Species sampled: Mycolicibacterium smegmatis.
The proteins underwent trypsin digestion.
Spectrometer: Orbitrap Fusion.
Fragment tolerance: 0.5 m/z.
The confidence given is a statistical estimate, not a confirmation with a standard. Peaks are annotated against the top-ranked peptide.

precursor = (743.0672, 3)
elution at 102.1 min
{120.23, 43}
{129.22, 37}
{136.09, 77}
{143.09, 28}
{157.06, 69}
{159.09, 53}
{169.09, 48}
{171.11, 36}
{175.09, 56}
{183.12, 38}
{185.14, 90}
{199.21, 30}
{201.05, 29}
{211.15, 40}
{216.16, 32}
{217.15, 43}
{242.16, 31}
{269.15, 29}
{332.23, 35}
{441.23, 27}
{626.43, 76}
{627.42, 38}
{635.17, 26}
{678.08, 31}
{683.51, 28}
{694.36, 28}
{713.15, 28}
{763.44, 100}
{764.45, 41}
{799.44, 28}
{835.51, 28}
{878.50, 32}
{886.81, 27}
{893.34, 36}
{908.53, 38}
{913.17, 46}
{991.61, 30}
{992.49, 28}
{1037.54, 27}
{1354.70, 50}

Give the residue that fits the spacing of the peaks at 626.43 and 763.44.
The gap amounts to 137.01; the matching residue is histidine (H) at residue mass 137.06.

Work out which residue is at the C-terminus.
Arginine, i.e. R.

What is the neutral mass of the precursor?
A neutral mass of 2226.180 Da follows from (m/z − 1.00728) × 3.

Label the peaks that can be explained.
* 175.09 = y1 +R
* 159.09 = y3(2+) +AA
* 626.43 = y6 +PVL
* 763.44 = y7 +H
* 878.50 = y8 +D
* 991.61 = y9 +L
* 1354.70 = y12 +SEF
* 678.08 = y12(2+)
* 913.17 = y17(2+)
* 185.14 = b2 +IA
* 332.23 = b3 +F
* 157.06 = a2 or y1-H2O
* 120.23 = immonium F
* 627.42 = y6 M+1
* 764.45 = y7 M+1

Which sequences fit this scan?
1. IAFAGVNTVSEFLDHPVLAAR - 99%